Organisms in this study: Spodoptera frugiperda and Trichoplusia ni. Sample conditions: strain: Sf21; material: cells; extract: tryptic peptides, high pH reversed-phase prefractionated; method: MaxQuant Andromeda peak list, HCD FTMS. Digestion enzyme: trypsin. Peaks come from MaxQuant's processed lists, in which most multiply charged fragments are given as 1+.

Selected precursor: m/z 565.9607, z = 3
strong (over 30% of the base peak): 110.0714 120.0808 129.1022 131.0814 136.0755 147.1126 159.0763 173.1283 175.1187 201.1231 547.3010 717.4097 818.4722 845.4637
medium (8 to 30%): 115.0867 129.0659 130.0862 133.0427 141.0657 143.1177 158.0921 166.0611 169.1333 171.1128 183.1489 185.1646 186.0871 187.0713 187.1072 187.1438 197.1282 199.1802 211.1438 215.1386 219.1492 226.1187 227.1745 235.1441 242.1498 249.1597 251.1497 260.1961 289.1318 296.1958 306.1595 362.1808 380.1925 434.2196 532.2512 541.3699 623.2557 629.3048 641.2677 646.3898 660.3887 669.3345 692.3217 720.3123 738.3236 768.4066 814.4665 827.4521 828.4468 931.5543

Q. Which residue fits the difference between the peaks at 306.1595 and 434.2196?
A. Measured gap 128.0601 versus residue mass 128.0586: a match to glutamine (Q).

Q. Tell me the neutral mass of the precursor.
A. The m/z less the proton mass (1.00728), all multiplied by 3, is 1694.860 Da.

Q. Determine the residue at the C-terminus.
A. Arginine, symbol R.

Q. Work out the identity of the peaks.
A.
  110.0714 imm. H
  133.0427 imm. C(cam)
  158.0921 y_1-NH3+
  175.1187 y_1+
  215.1386 a_2+
  289.1318 y_2-NH3+
  306.1595 y_2+
  362.1808 b_3-H2O+
  380.1925 b_3+
  434.2196 y_3+
  547.3010 y_4+
  623.2557 b_5-H2O+
  641.2677 b_5+
  660.3887 y_5+
  717.4097 y_6+
  720.3123 b_6-H2O+
  738.3236 b_6+
  828.4468 y_7-NH3+
  845.4637 y_7+

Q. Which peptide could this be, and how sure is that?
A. ELHC[Carbamidomethyl]TPIQGIIQMR
P(correct): 0.99

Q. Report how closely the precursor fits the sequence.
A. The calculated value is m/z 565.9605, and the resulting error is +0.4 ppm.

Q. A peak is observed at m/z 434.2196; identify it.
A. Peak m/z 434.2196 -> y_3+: the last 3 residues (QMR), charge 1+.